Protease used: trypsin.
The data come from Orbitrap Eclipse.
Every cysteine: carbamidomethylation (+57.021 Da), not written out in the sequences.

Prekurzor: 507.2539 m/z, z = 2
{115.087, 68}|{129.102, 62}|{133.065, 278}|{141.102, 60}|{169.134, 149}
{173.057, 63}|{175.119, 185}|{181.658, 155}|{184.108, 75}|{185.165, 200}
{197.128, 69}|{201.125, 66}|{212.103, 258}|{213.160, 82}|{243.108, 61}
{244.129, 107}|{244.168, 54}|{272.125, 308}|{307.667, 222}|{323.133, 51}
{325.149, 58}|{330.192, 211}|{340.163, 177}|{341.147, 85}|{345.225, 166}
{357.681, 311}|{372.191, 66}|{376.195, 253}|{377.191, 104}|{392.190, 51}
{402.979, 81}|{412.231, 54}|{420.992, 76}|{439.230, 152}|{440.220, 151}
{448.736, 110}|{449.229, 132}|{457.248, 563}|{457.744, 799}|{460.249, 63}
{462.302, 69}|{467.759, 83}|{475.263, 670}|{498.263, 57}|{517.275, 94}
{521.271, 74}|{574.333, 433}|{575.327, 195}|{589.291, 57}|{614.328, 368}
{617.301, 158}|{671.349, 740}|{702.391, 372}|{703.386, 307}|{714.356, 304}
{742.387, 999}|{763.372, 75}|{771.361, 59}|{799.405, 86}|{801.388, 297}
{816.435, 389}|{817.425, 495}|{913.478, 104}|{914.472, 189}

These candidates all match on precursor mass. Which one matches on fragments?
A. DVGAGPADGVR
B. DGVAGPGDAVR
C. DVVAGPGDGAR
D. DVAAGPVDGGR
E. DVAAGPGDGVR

Candidate B. b and y ions matched in the spectrum: 8 for A, 10 for B, 2 for C, 2 for D and 2 for E.

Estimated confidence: very strong
Assignments: 742.387 -> y8, 671.349 -> y7, 614.328 -> y6, 272.125 -> b3, 212.103 -> internal GPG, 307.667 -> y6²⁺, 175.119 -> y1, 345.225 -> y3, 244.129 -> a3, 517.275 -> y5, 341.147 -> internal PGDA, 460.249 -> y4, 173.057 -> b2, 325.149 -> b4-H2O
Probable co-eluting peptide: VPNQVVSNR/2 at m/z 506.78, with 197.128 -> b2, 376.195 -> y3, 439.230 -> b4, 475.263 -> y4, 574.333 -> y5, 702.391 -> y6, 816.435 -> y7